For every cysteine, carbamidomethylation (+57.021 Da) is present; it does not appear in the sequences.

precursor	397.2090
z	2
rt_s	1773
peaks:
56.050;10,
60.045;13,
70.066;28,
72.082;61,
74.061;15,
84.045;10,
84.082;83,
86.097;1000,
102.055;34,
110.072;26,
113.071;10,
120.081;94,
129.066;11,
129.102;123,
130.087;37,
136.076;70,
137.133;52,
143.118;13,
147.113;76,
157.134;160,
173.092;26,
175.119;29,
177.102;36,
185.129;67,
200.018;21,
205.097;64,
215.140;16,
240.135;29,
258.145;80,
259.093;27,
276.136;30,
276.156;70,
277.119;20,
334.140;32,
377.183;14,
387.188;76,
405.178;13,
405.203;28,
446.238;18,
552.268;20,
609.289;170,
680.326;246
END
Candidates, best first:
1) IAGFEEK | confident
PTMs: none
Calculated monoisotopic mass: 792.4018 Da
Precursor error: +2.1 ppm
Matched intensity: 85%
Cleavages seen: 6 of 6
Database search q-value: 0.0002
Neutral mass: 792.403 Da
Order not shown by the fragments: none
Peak labels:
y1 147.113
y2 276.156
y3 405.203
y4 552.268
y5 609.289
y6 680.326
b2 185.129
y1-H2O 129.102
y1-NH3 130.087
y2-H2O 258.145
y3-H2O 387.188
a2 157.134
int AG 129.066
int GF-CO 177.102
int GF 205.097
int EE 259.093
int AGF 276.136
int FE 277.119
int GFE 334.140
int AGFE 405.178
Imm-E-H2O 84.045
Imm-K-NH3 84.082
Imm-L/I 86.097
Imm-E 102.055
Imm-F 120.081

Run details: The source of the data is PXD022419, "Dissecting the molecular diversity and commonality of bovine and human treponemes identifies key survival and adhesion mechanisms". Sample conditions: organism: Treponema phagedenis; material: cell pellet. Digestion was done with trypsin. Acquired on Q Exactive.